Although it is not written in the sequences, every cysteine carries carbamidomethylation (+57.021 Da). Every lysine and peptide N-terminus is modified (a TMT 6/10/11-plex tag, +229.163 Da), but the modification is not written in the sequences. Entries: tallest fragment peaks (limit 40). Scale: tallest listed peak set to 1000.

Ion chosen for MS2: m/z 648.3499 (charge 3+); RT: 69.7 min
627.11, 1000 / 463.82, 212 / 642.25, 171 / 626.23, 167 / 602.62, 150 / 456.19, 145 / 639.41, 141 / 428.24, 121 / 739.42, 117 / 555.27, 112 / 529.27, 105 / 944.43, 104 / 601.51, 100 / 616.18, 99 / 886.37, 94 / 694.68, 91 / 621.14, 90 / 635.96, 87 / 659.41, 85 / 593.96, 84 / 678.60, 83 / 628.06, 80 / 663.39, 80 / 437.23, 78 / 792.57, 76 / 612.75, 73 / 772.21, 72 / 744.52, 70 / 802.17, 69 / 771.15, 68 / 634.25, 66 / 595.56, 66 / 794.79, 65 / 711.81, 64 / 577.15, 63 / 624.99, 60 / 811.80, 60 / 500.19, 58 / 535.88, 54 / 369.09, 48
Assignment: ASQAGQTALM[Oxidation]LAVSHGR, 99%
Chemical formula: C78[13C]4H140N25[15N]O26S | Monoisotopic mass: 1942.0257 Da | Explained intensity: 33% | Bonds covered: 8 of 16 | Precursor neutral mass: 1942.028 Da | Stretches of unproven order: A1-T7, H15-R17
Peak annotations:
369.09,y3
456.19,y4
463.82,b8-H2O^2
500.19,y9^2
529.27,b9^2
535.88,y10^2
555.27,y5
593.96,b10-H2O^2
602.62,b10^2
626.23,y6
659.41,b11^2
739.42,y7
886.37,y8
944.43,b8

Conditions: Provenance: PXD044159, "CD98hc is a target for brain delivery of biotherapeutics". The sample originates from Homo sapiens. The study engineers an Fc-based transport vehicle binding CD98hc (SLC3A2) to carry antibodies across the blood-brain barrier, and characterises its kinetics and biodistribution in knock-in mice and cynomolgus monkeys. These runs are TMT-multiplexed proteomics of isolated brain vessels (capillaries), likely used to profile membrane transporter targets such as CD98hc at the blood-brain barrier. The runs are two TMT sets, each split into 8 high-pH fractions. Proteolysis: trypsin. Instrument and fragmentation method: Orbitrap Fusion, CID. Fragment masses are of low resolution, good to about 0.5 m/z.